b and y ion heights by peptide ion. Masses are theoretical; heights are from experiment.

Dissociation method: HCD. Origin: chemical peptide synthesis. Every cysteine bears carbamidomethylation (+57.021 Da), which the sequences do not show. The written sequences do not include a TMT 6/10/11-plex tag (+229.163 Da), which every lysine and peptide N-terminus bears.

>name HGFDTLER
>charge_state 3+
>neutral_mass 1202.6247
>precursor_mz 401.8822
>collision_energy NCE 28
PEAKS
175.1190[32] "y1";184.1182[61] "b1++";209.1264[3] "y3++";212.6289[31] "b2++";259.6503[4] "y4++";286.1631[13] "b3++";304.1616[38] "y2";343.6766[100] "b4++"
367.2291[35] "b1";390.6980[1] "y6++";394.2004[11] "b5++";417.2456[51] "y3";424.2506[83] "b2";518.2933[62] "y4";571.3190[11] "b3";633.3203[62] "y5"
686.3459[12] "b4";780.3887[5] "y6";787.3936[3] "b5";837.4101[3] "y7"

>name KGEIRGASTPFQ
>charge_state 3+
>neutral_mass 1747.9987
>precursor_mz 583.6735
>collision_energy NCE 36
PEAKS
147.0764[53] "y1";294.1448[14] "y2";294.2177[2] "b1++";387.2497[5] "b3++";391.1976[13] "y3";443.7917[2] "b4++";521.8423[6] "b5++";550.3530[2] "b6++"
585.8716[5] "b7++";587.4281[3] "b1";629.3876[25] "b8++";679.9114[100] "b9++";728.4378[14] "b10++";773.4922[14] "b3";801.9720[41] "b11++";886.5762[1] "b4"
976.5211[3] "y9";1162.5851[2] "y11"

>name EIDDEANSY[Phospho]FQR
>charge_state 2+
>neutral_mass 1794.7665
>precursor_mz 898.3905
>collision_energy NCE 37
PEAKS
175.1190[63] "y1";303.1775[14] "y2";359.2128[100] "b1";450.2459[11] "y3";472.2969[24] "b2";587.3238[59] "b3";693.2756[5] "y4";702.3508[68] "b4"
780.3076[9] "y5";831.3934[35] "b5";894.3506[8] "y6";902.4305[23] "b6";965.3877[17] "y7";1016.4734[15] "b7";1094.4303[19] "y8";1103.5054[9] "b8"
1209.4572[19] "y9";1324.4841[8] "y10";1346.5350[3] "b9";1437.5682[7] "y11";1621.6621[7] "b11"